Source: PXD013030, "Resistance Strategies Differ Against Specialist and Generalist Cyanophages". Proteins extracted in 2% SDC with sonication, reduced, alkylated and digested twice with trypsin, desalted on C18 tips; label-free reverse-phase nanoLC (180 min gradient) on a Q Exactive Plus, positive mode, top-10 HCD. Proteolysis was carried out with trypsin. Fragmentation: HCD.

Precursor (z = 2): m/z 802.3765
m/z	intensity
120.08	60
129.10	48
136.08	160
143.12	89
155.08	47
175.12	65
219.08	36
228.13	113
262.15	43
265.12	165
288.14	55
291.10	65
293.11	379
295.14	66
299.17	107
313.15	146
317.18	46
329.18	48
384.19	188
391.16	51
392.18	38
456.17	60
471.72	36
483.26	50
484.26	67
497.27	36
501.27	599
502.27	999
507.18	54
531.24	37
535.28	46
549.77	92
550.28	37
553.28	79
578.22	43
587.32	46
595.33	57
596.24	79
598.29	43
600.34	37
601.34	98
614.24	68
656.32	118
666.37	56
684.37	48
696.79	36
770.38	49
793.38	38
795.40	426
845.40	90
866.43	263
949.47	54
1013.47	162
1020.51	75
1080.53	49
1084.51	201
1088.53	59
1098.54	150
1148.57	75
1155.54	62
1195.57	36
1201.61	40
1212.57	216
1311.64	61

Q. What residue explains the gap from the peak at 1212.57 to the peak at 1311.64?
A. The peaks are 99.07 apart, matching valine (V) with residue mass 99.07.

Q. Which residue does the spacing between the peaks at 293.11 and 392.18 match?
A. The two peaks differ by 99.07; this matches valine (V), residue mass 99.07.

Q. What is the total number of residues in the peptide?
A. The peptide is 15 residues long.

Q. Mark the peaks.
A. y7 (795.40), b2 (293.11), y8 (866.43), y12 (1212.57), y10 (1084.51), a2 (265.12), y9 (1013.47), immonium Y (136.08), y13^2 (656.32), VGA internal (228.13), VGAA internal (299.17), y12-64 (1148.57), y10-64 (1020.51), y1 (175.12), y11 (1155.54), y13 (1311.64), y9-64 (949.47), prec-64^2 (770.38), y5 (535.28), y2 (262.15), b3 (392.18), prec-18^2 (793.38)

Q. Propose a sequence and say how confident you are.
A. {"YEVGAAM[+15.9949]APYSSVSR": "99%"}